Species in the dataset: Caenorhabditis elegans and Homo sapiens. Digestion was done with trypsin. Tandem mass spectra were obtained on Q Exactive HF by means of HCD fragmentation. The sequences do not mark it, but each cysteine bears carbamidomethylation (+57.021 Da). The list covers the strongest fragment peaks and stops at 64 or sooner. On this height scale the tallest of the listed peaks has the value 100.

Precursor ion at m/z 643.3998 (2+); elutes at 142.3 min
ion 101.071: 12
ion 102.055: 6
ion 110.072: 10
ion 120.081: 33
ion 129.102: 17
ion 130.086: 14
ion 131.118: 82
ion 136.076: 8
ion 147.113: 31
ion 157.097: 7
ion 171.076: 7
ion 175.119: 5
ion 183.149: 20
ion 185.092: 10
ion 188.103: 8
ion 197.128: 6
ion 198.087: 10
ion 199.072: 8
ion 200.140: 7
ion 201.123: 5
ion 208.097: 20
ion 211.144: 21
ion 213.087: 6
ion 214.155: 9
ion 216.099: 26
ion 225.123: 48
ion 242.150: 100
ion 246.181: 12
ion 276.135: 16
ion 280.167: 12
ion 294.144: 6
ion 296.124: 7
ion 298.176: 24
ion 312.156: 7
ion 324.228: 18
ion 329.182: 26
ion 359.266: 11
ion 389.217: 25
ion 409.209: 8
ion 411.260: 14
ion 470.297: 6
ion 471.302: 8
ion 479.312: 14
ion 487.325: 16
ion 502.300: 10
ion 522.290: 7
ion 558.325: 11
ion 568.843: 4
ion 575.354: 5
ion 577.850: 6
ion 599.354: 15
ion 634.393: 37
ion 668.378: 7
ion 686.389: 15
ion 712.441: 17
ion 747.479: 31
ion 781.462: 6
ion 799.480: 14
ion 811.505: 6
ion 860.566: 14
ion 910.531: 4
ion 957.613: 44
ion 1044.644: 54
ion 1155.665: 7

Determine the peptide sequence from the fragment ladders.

The precursor at m/z 643.3998 with charge 2+ has a neutral mass of 1284.785 Da.

For the y series, read from the C-terminus and start from water plus a proton (19.018):
y1 147.113: +128.095 = K
y2 246.181: +99.068 = V
y3 359.266: +113.085 = L/I
y4 487.325: +128.059 = Q
y5 634.393: +147.068 = F
y6 747.479: +113.086 = L/I
y7 860.566: +113.087 = L/I
y8 957.613: +97.047 = P
y9 1044.644: +87.031 = S
From the end of the y ladder to the whole peptide (MH+): 241.15 = possibly L/I + Q (order not shown)

b series, read from the N-terminus, starting from a proton (1.007):
b2 242.150: +241.143 = possibly L/I + Q (order not shown)
b3 329.182: +87.032 = S

Sequence with mass gaps: [241.143 Da]SPLLFQLVK. Any L could be I.

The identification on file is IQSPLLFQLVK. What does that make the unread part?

- IQ: calculated 241.143, observed 241.143
Calculated mass 1284.781 Da; observed 1284.785 Da.

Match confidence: 99%
Explained peaks: 147.113: y_1, 246.181: y_2, 359.266: y_3, 487.325: y_4, 634.393: y_5, 747.479: y_6, 860.566: y_7, 957.613: y_8, 479.312: y_8^2+, 1044.644: y_9, 242.150: b_2, 329.182: b_3, 129.102: y_1-H2O, 130.086: y_1-NH3, 470.297: y_4-NH3, 577.850: y_10-H2O^2+, 225.123: b_2-NH3, 312.156: b_3-NH3, 409.209: b_4-NH3, 522.290: b_5-NH3, 781.462: b_7-H2O, 214.155: a_2, 157.097: int. SP-CO, 183.149: int. PL-CO, 185.092: int. SP, 188.103: int. QS-CO, 198.087: int. QS-H2O, 211.144: int. PL, 216.099: int. QS, 276.135: int. FQ, 280.167: int. SPL-H2O, 298.176: int. SPL, 324.228: int. PLL, 389.217: int. LFQ, 411.260: int. SPLL, 502.300: int. LLFQ, 599.354: int. PLLFQ, 712.441: int. PLLFQL, 101.071: Q immonium, 120.081: F immonium